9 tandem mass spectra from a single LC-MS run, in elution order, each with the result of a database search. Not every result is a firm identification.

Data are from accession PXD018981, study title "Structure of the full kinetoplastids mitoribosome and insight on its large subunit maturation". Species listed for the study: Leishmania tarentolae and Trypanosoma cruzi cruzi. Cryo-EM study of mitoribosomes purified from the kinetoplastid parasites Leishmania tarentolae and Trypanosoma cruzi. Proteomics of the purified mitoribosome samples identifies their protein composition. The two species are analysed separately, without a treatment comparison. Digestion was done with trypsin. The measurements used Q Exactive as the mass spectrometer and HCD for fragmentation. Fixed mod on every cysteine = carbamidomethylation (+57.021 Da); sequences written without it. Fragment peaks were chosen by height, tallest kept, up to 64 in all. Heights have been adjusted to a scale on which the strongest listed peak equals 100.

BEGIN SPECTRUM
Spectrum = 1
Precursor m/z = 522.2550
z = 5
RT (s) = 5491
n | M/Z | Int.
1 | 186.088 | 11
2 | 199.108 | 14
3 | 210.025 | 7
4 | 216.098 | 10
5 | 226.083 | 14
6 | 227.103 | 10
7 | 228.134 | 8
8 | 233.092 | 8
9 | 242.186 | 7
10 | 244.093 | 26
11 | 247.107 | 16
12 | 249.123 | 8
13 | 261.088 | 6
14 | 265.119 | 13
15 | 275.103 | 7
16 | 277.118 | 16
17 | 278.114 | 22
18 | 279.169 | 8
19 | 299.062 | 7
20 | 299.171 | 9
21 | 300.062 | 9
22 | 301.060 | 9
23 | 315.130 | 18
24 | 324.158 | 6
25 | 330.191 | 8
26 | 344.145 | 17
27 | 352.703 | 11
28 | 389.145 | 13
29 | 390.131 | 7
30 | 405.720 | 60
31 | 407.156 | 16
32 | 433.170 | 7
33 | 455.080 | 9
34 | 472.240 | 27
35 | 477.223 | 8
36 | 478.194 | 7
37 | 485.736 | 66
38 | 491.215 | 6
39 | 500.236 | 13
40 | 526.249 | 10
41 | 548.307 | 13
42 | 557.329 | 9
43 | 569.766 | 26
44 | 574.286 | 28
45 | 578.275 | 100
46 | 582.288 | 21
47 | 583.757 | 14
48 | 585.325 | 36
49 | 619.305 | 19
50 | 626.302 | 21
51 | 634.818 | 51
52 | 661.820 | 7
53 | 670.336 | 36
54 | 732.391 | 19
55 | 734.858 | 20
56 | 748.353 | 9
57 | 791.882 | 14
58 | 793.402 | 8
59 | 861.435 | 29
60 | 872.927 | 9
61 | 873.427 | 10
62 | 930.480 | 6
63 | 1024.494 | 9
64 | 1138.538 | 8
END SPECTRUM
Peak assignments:
405.72 → y7^2+
485.74 → y8^2+
324.16 → y8^3+
578.28 → y10^2+
634.82 → y11^2+
670.34 → y12^2+
734.86 → y13^2+
791.88 → y14^2+
242.19 → b2
472.24 → b4
585.33 → b5
732.39 → b6
861.44 → b7
1024.49 → b8
1138.54 → b9
548.31 → y4-NH3
793.40 → y7-NH3
477.22 → y8-NH3^2+
626.30 → y11-NH3^2+
661.82 → y12-NH3^2+
557.33 → a5
186.09 → int NA
199.11 → int TP
216.10 → int NE-CO
226.08 → int NE-H2O
228.13 → int LN
244.09 → int NE
249.12 → int FE-CO
277.12 → int FE
278.11 → int YN
299.17 → int ALN
315.13 → int NEA
344.15 → int DDL
389.15 → int EYN-H2O
407.16 → int EYN
478.19 → int YNEA
491.22 → int DDLF
Peptide matches: {"LKDDLFEYNEALNACGSTPHRR as its M+1 isotope": "99%"}
Protein: Uncharacterized protein (LtaPh_2214500, A0A640KHV4)
Taxon: Leishmania tarentolae
Neutral mass: 2606.239 Da (M+1 peak)

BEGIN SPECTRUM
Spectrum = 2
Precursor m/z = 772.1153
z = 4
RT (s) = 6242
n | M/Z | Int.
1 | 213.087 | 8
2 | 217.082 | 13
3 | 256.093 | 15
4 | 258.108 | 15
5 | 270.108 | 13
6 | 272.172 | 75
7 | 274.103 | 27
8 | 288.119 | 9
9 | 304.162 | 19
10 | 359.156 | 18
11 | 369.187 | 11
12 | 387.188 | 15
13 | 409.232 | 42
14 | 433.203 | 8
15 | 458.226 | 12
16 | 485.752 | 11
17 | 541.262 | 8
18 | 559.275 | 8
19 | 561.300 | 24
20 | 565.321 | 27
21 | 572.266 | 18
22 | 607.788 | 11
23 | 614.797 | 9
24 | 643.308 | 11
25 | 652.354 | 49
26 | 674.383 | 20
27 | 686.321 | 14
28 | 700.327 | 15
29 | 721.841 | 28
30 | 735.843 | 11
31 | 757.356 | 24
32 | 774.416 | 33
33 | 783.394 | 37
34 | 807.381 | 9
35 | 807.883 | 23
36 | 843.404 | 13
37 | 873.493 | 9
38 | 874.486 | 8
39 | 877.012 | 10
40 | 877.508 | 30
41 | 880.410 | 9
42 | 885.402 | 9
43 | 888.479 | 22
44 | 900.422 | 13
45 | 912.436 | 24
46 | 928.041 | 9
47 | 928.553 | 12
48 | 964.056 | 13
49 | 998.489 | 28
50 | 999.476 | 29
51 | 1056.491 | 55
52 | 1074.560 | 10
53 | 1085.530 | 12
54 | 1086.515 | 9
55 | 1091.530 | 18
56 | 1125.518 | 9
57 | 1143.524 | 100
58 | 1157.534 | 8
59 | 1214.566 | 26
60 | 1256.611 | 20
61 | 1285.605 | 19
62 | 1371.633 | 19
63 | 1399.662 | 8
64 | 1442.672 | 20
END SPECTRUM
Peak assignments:
272.17 → y2
409.23 → y3
565.32 → y5
652.35 → y6
783.39 → y7
912.44 → y8
999.48 → y9
1056.49 → y10
1143.52 → y11
572.27 → y11^2+
1256.61 → y12
1371.63 → y13
686.32 → y13^2+
1442.67 → y14
721.84 → y14^2+
757.36 → y15^2+
807.88 → y16^2+
843.40 → y17^2+
900.42 → y18^2+
885.40 → b9
998.49 → b10
1085.53 → b11
1214.57 → b12
607.79 → b12^2+
1285.61 → b13
643.31 → b13^2+
700.33 → b14^2+
735.84 → b15^2+
1125.52 → y11-H2O
213.09 → int PD
217.08 → int DT
256.09 → int GSE-H2O
258.11 → int AAD
270.11 → int GPD
274.10 → int GSE
288.12 → int SEA
359.16 → int TAAD
387.19 → int ADIS
Peptide matches: {"AGGPDTERTLSEANATAADISGSEMSGVHPR as its M+1 isotope": "99%"}
Protein: Uncharacterized protein (LtaPh_0503500, A0A640K7X8)
Taxon: Leishmania tarentolae
Neutral mass: 3084.432 Da (M+1 peak)

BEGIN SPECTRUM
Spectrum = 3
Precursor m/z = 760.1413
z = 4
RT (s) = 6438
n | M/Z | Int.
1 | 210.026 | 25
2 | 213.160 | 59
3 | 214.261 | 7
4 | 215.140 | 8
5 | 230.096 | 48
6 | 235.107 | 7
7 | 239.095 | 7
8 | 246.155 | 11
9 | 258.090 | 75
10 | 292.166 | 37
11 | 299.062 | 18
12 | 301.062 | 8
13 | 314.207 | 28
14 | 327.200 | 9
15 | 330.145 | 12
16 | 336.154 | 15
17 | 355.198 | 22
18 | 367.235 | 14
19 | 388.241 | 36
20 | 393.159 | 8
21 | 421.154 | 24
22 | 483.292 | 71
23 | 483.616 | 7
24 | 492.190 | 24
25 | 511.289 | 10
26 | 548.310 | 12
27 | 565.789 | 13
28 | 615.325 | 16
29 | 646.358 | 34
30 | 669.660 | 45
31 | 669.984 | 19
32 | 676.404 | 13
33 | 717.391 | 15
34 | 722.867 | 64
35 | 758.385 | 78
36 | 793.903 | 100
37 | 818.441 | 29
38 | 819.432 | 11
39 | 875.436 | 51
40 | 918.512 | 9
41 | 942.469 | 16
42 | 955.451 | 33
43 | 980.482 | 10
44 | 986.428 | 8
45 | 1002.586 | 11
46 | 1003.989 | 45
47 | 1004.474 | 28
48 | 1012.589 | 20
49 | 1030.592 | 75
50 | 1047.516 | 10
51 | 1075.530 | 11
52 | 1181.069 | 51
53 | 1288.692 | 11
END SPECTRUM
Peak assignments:
388.24 → y3
565.79 → y12^2+
615.33 → y13^2+
722.87 → y15^2+
758.39 → y16^2+
793.90 → y17^2+
875.44 → y18^2+
955.45 → y19^2+
1003.99 → y20^2+
669.66 → y20^3+
1181.07 → y24^2+
213.16 → b2
314.21 → b3
548.31 → b5
676.40 → b6
1030.59 → b10
367.24 → b4-H2O
1012.59 → b10-H2O
215.14 → int LT
230.10 → int PC-CO
235.11 → int AY
258.09 → int PC
292.17 → int YK
336.15 → int TAY
355.20 → int PSGL
421.15 → int PCY
492.19 → int PCYA
Peptide matches: {"VLTAYKPSGLPCYAASQVNAVAASGGDGRR as its M+1 isotope": "90%"}
Protein: CCHC-type domain-containing protein (LtaPh_3328900, A0A640KSM6)
Taxon: Leishmania tarentolae
Neutral mass: 3036.536 Da (M+1 peak)

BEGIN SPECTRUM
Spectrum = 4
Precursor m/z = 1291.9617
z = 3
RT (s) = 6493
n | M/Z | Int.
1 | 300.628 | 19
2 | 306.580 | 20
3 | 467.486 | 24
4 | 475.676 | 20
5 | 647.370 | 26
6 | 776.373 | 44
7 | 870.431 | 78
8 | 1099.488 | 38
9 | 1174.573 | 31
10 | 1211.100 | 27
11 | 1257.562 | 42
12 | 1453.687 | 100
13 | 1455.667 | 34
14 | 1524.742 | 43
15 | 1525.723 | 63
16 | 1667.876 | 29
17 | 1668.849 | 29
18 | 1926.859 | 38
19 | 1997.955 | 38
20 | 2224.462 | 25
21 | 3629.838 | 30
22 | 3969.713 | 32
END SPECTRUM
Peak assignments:
776.37 → y7
1099.49 → y10
1257.56 → y12
1453.69 → y14
1524.74 → y15
870.43 → b8
1667.88 → b16
1174.57 → b23^2+
Peptide matches: {"LEAIRDGDTAALELQAHAASQADAPVSAGHEAAMQAER as its M+2 isotope": "60%"}
Neutral mass: 3872.863 Da (M+2 peak)

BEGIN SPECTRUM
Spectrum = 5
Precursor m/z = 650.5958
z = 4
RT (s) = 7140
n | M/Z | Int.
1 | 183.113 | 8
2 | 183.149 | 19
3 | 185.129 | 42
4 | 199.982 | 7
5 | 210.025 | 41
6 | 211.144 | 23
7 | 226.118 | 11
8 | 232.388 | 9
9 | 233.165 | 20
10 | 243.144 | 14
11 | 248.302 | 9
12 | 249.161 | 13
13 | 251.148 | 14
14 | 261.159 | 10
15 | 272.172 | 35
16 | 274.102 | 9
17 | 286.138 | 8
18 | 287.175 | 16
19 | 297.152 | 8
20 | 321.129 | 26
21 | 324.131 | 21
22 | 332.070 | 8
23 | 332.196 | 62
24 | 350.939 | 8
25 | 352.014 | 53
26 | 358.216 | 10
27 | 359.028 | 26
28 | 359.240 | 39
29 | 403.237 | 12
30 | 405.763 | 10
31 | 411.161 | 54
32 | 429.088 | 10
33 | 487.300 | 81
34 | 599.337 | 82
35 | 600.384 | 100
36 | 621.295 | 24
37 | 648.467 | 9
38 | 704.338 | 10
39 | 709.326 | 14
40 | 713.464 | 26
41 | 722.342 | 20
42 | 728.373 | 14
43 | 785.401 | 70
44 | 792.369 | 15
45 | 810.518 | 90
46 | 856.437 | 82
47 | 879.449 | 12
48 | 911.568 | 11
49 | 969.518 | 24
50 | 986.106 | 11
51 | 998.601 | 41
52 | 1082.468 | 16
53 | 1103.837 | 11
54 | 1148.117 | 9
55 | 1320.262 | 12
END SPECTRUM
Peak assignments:
359.24 → y3
487.30 → y4
600.38 → y5
713.46 → y6
810.52 → y7
405.76 → y7^2+
911.57 → y8
998.60 → y9
324.13 → b3
411.16 → b4
621.30 → b6
722.34 → b7
1082.47 → b11
704.34 → b7-H2O
792.37 → b15-NH3^2+
274.10 → int TGD
286.14 → int GDL
Peptide matches: {"GEHSPLTSTGDLYNKSTPLLQALR as its M+1 isotope": "99%"}
Protein: Uncharacterized protein (LtaPh_2710600, A0A640KKI3)
Taxon: Leishmania tarentolae
Neutral mass: 2598.354 Da (M+1 peak)

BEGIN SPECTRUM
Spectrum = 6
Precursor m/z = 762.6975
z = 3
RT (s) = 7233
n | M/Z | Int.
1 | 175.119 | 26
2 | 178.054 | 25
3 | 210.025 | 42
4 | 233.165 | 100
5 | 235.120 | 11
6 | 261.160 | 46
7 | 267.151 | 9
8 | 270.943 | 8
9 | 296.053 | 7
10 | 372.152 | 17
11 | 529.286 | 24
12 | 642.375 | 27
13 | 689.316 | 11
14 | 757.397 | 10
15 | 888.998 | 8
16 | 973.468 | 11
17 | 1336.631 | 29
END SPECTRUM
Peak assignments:
175.12 → y1
529.29 → y4
642.38 → y5
757.40 → y6
973.47 → y8
1336.63 → y11
261.16 → b2
233.17 → a2
235.12 → int PH
Peptide matches: {"LFFSYGPHPEHTDDIPAWR as its M+1 isotope": "90%"}
Protein: DNA photolyase, putative (LtaPh_0903600, A0A640K9A1)
Taxon: Leishmania tarentolae
Neutral mass: 2285.071 Da (M+1 peak)

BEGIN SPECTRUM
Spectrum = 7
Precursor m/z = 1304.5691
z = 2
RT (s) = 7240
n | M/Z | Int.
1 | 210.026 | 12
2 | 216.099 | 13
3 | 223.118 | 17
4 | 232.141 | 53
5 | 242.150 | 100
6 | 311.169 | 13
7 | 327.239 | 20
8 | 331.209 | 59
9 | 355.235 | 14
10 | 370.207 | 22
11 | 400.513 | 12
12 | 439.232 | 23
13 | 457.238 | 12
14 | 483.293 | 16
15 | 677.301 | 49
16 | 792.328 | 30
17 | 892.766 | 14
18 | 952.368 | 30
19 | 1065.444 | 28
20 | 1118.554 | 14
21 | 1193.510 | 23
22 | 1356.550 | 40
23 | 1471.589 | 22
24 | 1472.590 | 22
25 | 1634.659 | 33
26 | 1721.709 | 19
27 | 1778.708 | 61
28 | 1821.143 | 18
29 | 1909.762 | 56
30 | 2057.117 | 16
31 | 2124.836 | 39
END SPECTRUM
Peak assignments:
232.14 → y2
331.21 → y3
677.30 → y6
792.33 → y7
952.37 → y8
1065.44 → y9
1193.51 → y10
1356.55 → y11
1471.59 → y12
1634.66 → y13
1721.71 → y14
1778.71 → y15
1909.76 → y16
2124.84 → y18
242.15 → b3
355.24 → b4
483.29 → b5
327.24 → a4
216.10 → int QS
370.21 → int GALQ
457.24 → int LQSQ
1472.59 → y12 M+1
Peptide matches: {"IGALQSQMGSYDYQLCDCADVGR as its M+1 isotope": "99%"}
Protein: Uncharacterized protein (LtaPh_1503300, A0A640KHI2)
Taxon: Leishmania tarentolae
Neutral mass: 2607.124 Da (M+1 peak)

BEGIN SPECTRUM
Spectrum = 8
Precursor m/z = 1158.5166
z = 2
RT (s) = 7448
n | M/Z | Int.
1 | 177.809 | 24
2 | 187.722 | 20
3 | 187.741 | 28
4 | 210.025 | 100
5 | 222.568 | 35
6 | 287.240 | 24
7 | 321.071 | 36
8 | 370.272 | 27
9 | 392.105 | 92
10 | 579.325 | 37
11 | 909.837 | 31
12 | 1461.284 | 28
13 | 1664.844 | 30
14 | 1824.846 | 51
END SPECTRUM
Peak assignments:
579.33 → y4
1664.84 → y13
1824.85 → y14
321.07 → b2
392.11 → b3
Peptide matches: {"CCAVCGEWEKGWNVYLQR as its M+1 isotope": "90%"}
Protein: Pentacotripeptide-repeat region of PRORP domain-containing protein (LtaPh_1616300, A0A640KE88)
Taxon: Leishmania tarentolae
Neutral mass: 2315.019 Da (M+1 peak)

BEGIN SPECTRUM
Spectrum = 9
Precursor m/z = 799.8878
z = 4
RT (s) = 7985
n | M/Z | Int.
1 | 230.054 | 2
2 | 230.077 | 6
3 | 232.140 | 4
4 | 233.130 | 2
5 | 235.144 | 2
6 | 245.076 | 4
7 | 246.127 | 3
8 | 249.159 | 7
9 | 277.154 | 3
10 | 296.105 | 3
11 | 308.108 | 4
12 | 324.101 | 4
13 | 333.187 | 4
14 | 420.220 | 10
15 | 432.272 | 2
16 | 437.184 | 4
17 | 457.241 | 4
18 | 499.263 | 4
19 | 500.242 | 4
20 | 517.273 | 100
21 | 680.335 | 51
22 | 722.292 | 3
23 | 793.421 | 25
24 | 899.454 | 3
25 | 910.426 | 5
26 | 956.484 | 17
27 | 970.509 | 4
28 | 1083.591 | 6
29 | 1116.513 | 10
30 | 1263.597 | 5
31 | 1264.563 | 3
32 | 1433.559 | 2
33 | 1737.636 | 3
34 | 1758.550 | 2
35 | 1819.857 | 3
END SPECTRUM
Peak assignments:
232.14 → y2
333.19 → y3
420.22 → y4
517.27 → y5
680.34 → y6
793.42 → y7
956.48 → y8
1116.51 → y9
970.51 → b9
1083.59 → b10
1819.86 → b16
910.43 → b16^2+
499.26 → y5-H2O
500.24 → y5-NH3
245.08 → int DE
249.16 → int YL-CO
277.15 → int YL
296.11 → int CY-CO
308.11 → int FC
324.10 → int CY
437.18 → int CYL
457.24 → int QIQS
Peptide matches: {"LKAYHTAGQIQSNYDEIFCYLYPSTGR as its M+1 isotope": "90%"}
Protein: Uncharacterized protein (LtaPh_1912651, A0A640KEC3)
Taxon: Leishmania tarentolae
Neutral mass: 3195.522 Da (M+1 peak)